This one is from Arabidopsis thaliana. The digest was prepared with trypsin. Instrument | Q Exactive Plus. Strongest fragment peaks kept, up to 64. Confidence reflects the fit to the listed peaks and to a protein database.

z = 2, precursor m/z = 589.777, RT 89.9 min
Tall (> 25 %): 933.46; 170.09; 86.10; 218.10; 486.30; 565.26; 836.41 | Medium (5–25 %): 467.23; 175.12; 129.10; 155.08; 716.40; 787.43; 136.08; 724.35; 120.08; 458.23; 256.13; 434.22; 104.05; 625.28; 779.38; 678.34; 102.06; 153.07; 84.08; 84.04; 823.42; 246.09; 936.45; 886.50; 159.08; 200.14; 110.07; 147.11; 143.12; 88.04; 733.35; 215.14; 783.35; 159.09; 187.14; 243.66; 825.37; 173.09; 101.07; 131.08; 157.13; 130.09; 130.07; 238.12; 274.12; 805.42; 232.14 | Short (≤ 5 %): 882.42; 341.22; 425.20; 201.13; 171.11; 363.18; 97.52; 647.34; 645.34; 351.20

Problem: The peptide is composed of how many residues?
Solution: A total of 11 residues.

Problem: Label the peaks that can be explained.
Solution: 175.12: y1 +R, 232.14: y2 +G, 363.18: y3 +M, 434.22: y4 +A, 565.26: y5 +M, 678.34: y6 +I, 779.38: y7 +T, 836.41: y8 +G, 933.46: y9 +P, 467.23: y9^2, 246.09: b2 +NM, 458.23: y9-18^2, 218.10: a2, 131.08: GT-28 internal, 155.08: PG internal, 159.08: GT internal, 187.14: TI-28 internal, 215.14: TI internal, 238.12: PGT-18 internal, 256.13: PGT internal, 86.10: imm L/I, 104.05: imm M

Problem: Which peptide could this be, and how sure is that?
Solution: NMPGTIMAMGR
Estimated probability: 99%

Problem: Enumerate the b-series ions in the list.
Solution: b2.